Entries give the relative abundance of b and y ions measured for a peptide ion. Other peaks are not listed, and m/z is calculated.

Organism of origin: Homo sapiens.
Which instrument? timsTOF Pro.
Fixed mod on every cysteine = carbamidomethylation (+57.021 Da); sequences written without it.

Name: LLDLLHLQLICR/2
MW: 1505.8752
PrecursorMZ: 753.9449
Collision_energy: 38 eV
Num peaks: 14
227.175 51 b2
342.202 52 b3
448.234 36 y3
455.286 35 b4
561.318 29 y4
568.370 34 b5
689.376 100 y5
705.429 41 b6
802.460 36 y6
818.513 34 b7
939.519 40 y7
946.572 42 b8
1052.603 43 y8
1280.714 10 y10

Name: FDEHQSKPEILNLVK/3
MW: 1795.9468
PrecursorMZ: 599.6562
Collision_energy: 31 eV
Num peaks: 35
246.181 35 y2
263.103 25 b2
359.265 25 y3
392.145 23 b3
436.698 28 b7²⁺
463.289 83 y8²⁺
473.308 26 y4
485.225 33 b8²⁺
527.337 23 y9²⁺
529.204 54 b4
549.746 34 b9²⁺
570.853 23 y10²⁺
586.392 45 y5
606.288 43 b10²⁺
634.882 23 y11²⁺
657.263 99 b5
662.830 25 b11²⁺
699.476 77 y6
703.412 58 y12²⁺
719.852 35 b12²⁺
744.295 25 b6
767.933 45 y13²⁺
776.394 54 b13²⁺
825.446 75 y14²⁺
825.928 18 b14²⁺
828.519 93 y7
872.390 57 b7
925.572 100 y8
969.442 22 b8
1053.667 10 y9
1098.485 19 b9
1140.699 9 y10
1211.569 17 b10
1268.757 14 y11
1324.653 19 b11

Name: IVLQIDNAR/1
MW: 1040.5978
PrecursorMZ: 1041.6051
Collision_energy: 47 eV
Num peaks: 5
360.199 61 y3
454.302 47 b4
475.226 100 y4
588.310 61 y5
682.413 95 b6

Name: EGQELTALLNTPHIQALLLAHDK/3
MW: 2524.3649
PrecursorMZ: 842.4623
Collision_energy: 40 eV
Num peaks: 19
399.199 48 y3
444.173 68 b4
470.236 25 y4
557.257 50 b5
629.867 54 y11²⁺
658.304 35 b6
678.393 49 y12²⁺
729.341 63 b7
785.939 25 y14²⁺
809.488 47 y7
842.425 16 b8
842.481 45 y15²⁺
880.525 29 y8
899.023 41 y16²⁺
915.491 29 b17²⁺
934.541 100 y17²⁺
985.065 29 y18²⁺
1041.607 58 y19²⁺
1355.779 23 y12

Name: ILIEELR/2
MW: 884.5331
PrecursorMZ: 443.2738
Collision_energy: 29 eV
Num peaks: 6
288.203 27 y2
417.246 38 y3
469.302 22 b4
546.288 47 y4
659.372 100 y5
772.456 68 y6

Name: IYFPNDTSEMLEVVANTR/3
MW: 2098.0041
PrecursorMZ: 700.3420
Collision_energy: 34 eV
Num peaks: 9
390.210 100 y3
461.247 67 y4
560.315 84 y5
659.383 80 y6
788.426 44 y7
851.393 19 b7
901.510 64 y8
1067.468 70 b9
1198.509 57 b10

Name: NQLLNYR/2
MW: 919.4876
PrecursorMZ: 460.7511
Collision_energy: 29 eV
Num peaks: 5
338.182 40 y2
452.225 34 y3
565.309 29 y4
678.393 100 y5
806.452 5 y6

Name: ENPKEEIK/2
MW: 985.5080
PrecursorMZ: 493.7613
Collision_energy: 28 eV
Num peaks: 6
260.197 100 y2
518.282 68 y4
646.377 94 y5
727.326 47 b6
743.430 66 y6
840.410 34 b7